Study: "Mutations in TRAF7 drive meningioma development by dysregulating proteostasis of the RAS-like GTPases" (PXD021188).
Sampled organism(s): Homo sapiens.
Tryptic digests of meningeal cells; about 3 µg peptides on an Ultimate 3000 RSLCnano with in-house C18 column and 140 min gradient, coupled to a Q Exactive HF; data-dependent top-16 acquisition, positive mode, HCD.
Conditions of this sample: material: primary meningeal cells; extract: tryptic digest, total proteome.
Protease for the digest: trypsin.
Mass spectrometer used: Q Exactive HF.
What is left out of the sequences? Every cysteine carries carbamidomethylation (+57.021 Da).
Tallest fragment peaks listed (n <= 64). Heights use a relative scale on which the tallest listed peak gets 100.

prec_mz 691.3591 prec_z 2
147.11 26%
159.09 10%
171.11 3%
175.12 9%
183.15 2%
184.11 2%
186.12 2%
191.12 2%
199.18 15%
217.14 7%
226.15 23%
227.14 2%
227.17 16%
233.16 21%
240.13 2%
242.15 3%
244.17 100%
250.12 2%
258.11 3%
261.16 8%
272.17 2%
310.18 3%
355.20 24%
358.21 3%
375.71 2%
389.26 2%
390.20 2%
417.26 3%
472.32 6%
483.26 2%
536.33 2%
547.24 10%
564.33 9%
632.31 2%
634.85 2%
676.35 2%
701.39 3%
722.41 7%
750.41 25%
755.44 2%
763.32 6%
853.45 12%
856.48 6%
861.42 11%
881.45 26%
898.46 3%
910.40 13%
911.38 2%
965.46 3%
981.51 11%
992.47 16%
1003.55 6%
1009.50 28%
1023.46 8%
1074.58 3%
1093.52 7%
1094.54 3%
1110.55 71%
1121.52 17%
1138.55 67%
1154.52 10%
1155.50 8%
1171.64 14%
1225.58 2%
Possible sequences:
- RLFFWMQEPK, probability 0.99
Mods: none; Formula: C67H96N16O14S; Source protein: Proteasomal ubiquitin receptor ADRM1 (ADRM1, Q16186); Position in protein: 104-113; Neutral mass: 1380.704 Da; Order not fixed by the main ion series: R1-F3
What each peak is:
244.17: y2
1110.55: a8
1138.55: b8
1009.50: b7
147.11: y1
881.45: b6
750.41: b5
355.20: y3-H2O
226.15: y2-H2O
233.16: int(LF-CO)
1121.52: b8-NH3
992.47: b7-NH3
853.45: a6
981.51: a7
159.09: immonium W
564.33: b4
261.16: int(LF)
258.11: int(QE)
965.46: y7
417.26: b3
227.14: y2-NH3
632.31: y5
389.26: a3
536.33: a4
375.71: b5++
483.26: y4-H2O